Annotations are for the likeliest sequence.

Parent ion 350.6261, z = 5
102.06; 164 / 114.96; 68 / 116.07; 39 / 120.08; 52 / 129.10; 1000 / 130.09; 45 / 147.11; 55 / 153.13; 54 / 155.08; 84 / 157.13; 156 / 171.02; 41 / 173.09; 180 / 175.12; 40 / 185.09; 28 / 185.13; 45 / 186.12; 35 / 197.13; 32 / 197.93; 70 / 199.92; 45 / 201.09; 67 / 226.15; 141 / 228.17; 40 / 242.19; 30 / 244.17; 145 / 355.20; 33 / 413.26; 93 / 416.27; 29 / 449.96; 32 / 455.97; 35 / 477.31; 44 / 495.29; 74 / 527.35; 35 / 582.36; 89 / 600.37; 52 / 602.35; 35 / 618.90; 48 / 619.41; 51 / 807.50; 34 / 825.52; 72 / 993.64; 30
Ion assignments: 147.11 [y1], 244.17 [y2], 600.37 [y5], 825.52 [y7], 413.26 [y7^2+], 477.31 [y8^2+], 618.90 [y11^2+], 201.09 [b2], 129.10 [y1-H2O], 130.09 [y1-NH3], 226.15 [y2-H2O], 582.36 [y5-H2O], 807.50 [y7-H2O], 495.29 [b5-H2O], 173.09 [a2], 355.20 [internal-PKE], 102.06 [Imm-E], 619.41 [y11^2+ isotope]
Candidate peptides:
1) AEAIKALVKPKEVKPK, 0.90
Chemical formula: C81H145N21O21
Explained intensity: 69%
Bond coverage: 7 of 15
Protein: Large ribosomal subunit protein eL29 (RPL29, P47914)
Species: Homo sapiens
Measured neutral mass: 1748.094 Da
Stretches of unproven order: A1-E2, A3-K5, A6-V8, P10-K11, E12-K14

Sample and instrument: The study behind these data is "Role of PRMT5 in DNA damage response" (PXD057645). Species sampled: Homo sapiens. The sample: treatment: untreated. Proteolytic enzyme: trypsin. For these measurements the instrument was Orbitrap Exploris 240 and fragmentation was done by HCD.